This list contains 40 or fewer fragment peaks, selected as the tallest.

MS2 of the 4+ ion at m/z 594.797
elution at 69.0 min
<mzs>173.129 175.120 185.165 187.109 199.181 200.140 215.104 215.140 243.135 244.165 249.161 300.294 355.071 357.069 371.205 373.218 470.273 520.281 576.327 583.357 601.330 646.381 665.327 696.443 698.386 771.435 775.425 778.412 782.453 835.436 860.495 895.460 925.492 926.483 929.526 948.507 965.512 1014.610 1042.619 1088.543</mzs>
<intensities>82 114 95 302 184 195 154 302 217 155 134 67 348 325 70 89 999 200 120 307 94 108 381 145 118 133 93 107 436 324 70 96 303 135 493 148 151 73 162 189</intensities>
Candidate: YSLNDHYIFNPSNLDVLHSK
Conf.: low
Assigned peaks: y3 371.205, y5 583.357, y6 698.386, y8 925.492

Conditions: The sample is from Plasmodium falciparum 3D7. The study identifies proteins associated with var virulence gene regulatory elements in Plasmodium falciparum by targeting a tagged, catalytically inactive Cas9 to var promoters or introns, cross-linking, and immunoprecipitating chromatin for label-free proteomics. A non-targeted dCas9 strain served as background control, with replicate immunoprecipitations per strain. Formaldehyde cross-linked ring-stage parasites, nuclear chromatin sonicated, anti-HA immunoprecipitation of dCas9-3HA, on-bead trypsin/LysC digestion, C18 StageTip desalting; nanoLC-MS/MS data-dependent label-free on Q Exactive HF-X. Sample details: strain: 3D7. Proteins were subjected to digestion with trypsin. Fragmentation: HCD; instrument: Q Exactive HF-X.